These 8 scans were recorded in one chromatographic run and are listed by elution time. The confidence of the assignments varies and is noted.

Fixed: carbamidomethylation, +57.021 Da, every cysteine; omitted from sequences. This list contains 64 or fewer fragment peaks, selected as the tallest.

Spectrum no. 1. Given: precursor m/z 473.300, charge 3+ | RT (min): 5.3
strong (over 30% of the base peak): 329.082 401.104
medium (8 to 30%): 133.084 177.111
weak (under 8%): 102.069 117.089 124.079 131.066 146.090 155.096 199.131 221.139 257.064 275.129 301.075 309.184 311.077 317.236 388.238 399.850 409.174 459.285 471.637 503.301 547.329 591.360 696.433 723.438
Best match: no peptide assigned

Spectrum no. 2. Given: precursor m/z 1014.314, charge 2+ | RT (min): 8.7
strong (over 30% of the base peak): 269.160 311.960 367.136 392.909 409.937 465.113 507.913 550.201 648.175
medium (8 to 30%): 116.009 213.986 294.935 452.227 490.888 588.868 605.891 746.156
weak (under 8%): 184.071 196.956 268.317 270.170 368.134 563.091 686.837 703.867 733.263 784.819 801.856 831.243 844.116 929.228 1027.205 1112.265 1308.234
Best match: unidentified

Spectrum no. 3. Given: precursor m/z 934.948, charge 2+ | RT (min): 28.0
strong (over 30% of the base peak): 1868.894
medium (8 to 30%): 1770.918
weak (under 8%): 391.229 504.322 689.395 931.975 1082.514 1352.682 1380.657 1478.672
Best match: REGEIS[+79.9663]VQNSGQLPFK [35%]; REGEISVQNS[+79.9663]GQLPFK [25%]
What each peak is under the best match:
m/z 391.229: y3
m/z 504.322: y4
m/z 689.395: y6
m/z 1082.514: b10-H3PO4
m/z 1380.657: y12-NH3
m/z 1478.672: b13
m/z 1868.894: prec

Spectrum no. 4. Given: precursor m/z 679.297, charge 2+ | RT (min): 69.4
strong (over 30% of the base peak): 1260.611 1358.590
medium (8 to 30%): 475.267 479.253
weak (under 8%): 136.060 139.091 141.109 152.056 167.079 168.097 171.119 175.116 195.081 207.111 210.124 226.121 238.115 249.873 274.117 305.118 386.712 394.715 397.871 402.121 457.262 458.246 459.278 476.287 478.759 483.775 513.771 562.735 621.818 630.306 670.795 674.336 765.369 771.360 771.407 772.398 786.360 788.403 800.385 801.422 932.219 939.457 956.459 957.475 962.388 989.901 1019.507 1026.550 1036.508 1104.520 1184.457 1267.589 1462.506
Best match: none found

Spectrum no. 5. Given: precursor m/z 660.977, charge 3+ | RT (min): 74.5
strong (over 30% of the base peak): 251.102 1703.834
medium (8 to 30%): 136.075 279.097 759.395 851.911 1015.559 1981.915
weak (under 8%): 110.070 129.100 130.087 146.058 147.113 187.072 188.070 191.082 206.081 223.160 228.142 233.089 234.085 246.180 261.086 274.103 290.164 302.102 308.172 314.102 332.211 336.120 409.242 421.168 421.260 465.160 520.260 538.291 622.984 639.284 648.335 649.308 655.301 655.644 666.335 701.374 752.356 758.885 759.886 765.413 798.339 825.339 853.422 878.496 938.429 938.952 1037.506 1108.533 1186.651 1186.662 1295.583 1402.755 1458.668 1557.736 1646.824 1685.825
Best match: no peptide assigned

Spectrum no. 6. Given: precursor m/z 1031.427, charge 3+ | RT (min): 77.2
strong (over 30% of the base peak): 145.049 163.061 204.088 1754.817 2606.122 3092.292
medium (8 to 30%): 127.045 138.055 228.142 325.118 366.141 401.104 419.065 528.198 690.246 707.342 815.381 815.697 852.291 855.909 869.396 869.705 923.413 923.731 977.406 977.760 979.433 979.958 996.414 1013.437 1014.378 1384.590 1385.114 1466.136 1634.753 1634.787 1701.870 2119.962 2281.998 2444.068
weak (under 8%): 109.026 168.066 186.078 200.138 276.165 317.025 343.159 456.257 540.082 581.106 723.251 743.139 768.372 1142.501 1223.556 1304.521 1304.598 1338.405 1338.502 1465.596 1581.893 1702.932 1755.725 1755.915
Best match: not identified

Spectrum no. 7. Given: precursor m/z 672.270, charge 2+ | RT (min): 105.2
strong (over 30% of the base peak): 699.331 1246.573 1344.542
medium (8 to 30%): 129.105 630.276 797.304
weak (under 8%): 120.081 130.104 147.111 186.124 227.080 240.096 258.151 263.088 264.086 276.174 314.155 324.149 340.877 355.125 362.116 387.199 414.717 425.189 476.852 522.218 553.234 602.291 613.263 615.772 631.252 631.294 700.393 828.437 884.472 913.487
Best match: unassigned

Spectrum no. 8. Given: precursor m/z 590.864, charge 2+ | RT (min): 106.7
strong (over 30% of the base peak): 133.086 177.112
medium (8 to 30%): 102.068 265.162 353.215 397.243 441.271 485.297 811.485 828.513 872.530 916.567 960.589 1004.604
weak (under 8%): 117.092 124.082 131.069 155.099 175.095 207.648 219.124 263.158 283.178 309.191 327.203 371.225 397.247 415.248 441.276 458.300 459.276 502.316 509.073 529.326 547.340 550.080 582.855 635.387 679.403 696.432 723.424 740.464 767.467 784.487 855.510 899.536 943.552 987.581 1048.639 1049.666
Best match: unidentified

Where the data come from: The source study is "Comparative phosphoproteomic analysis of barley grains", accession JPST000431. Sample conditions: organism: Hordeum vulgare; material: seed embryo; extract: phosphopeptide enrichment (HAMMOC). Proteins were digested with trypsin. Acquisition instrument: TripleTOF 5600.